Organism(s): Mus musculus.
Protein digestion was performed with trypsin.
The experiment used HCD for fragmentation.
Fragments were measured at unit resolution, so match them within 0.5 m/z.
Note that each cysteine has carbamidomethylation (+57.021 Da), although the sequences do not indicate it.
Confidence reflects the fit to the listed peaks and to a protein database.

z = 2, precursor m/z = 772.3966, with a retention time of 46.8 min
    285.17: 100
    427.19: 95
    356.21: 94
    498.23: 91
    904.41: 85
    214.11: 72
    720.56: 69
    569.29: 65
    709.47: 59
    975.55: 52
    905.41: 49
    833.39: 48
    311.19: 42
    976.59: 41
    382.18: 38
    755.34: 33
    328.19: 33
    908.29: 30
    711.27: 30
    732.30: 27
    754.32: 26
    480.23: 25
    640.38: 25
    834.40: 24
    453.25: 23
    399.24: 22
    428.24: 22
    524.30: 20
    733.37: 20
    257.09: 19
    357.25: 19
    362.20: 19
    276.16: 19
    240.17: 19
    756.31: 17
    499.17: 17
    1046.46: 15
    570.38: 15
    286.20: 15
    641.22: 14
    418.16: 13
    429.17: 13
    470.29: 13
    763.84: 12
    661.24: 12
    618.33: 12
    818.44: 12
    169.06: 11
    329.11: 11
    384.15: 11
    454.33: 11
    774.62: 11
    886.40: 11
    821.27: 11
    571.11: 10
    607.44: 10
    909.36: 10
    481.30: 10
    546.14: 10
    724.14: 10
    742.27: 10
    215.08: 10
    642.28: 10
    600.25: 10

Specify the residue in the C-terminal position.
Lysine, i.e. K.

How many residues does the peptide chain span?
18 residues in total.

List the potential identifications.
1. AAAAAAAAAATNQQGSAK	99%

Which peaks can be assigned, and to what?
214.11 [b3]; 257.09 [a4]; 285.17 [b4]; 328.19 [a5]; 356.21 [b5]; 357.25 [b5 M+1]; 362.20 [y4]; 399.24 [a6]; 427.19 [b6]; 428.24 [b6 M+1]; 470.29 [a7]; 480.23 [b7-H2O]; 481.30 [b7-H2O M+1]; 498.23 [b7]; 499.17 [b7 M+1]; 569.29 [b8]; 570.38 [b8 M+1]; 600.25 [y6-H2O]; 618.33 [y6]; 640.38 [b9]; 711.27 [b10]; 732.30 [y7]; 833.39 [y8]; 834.40 [y8 M+1]; 886.40 [y9-H2O]; 904.41 [y9]; 905.41 [y9 M+1]; 975.55 [y10]; 976.59 [y10 M+1]; 1046.46 [y11]

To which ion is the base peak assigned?
The peak at m/z 285.17 belongs to b4, i.e. the first 4 residues (AAAA), charge 1+.

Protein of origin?
F-box-like/WD repeat-containing protein TBL1XR1 (Tbl1xr1, Q8BHJ5), residues 108 to 125.

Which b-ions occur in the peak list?
b3, b4, b5, b6, b7, b8, b9 and b10.

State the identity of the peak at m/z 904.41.
The peak at m/z 904.41 is the ion y9, which here means the last 9 residues (ATNQQGSAK), charge 1+.